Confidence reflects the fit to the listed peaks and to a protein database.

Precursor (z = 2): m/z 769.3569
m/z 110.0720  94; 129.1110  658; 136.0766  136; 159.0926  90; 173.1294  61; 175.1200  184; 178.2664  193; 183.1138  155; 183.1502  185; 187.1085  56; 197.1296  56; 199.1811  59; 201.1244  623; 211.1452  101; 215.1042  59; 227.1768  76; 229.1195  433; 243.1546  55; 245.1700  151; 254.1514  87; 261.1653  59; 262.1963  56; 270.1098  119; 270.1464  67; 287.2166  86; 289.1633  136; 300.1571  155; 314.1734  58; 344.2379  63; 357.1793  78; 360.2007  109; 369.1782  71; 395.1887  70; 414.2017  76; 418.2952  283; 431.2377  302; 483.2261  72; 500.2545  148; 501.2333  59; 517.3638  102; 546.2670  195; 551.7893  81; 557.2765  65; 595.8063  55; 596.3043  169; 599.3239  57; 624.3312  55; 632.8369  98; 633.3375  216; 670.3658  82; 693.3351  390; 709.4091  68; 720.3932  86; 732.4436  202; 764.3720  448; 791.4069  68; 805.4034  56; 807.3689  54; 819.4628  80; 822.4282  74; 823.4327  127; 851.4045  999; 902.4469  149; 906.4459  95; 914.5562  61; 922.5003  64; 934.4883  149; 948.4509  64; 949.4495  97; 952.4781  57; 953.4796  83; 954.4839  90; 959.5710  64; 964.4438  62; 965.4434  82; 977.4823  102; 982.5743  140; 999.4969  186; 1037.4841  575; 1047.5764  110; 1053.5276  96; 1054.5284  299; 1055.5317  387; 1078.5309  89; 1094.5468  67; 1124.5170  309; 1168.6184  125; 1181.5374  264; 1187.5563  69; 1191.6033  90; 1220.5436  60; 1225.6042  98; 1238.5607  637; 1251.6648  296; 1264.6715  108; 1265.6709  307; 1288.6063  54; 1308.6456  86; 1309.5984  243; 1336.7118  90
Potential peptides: {"DLAGGSWSAFDAAGGR": "99%"}
Modifications: none | Calculated monoisotopic mass: 1536.6957 Da | Mass error: +2.3 ppm | Matched intensity: 42% | Bond coverage: 13 of 15 | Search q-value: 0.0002 | Source protein: Uncharacterized protein (RHE_CH01985, Q2K8R6) | Protein positions: 242-257 | Protein's organism: Rhizobium etli | Neutral mass: 1536.699 Da
Ion assignments:
- 175.1200: y_1
- 289.1633: y_3
- 360.2007: y_4
- 431.2377: y_5
- 546.2670: y_6
- 693.3351: y_7
- 764.3720: y_8
- 851.4045: y_9
- 1037.4841: y_10
- 1124.5170: y_11
- 1181.5374: y_12
- 1238.5607: y_13
- 1309.5984: y_14
- 229.1195: b_2
- 300.1571: b_3
- 357.1793: b_4
- 414.2017: b_5
- 501.2333: b_6
- 1220.5436: y_13-H2O
- 483.2261: b_6-H2O
- 201.1244: a_2
- 159.0926: imm. W

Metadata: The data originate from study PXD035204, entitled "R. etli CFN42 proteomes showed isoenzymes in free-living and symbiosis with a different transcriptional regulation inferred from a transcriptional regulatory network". Species: Rhizobium etli CFN 42. Sample details: strain: CFN42; material: bacteroids from root nodules; setting: symbiosis with Phaseolus vulgaris; time: 18 days post-inoculation. Digestion enzyme: trypsin. Which instrument and fragmentation? LTQ and HCD.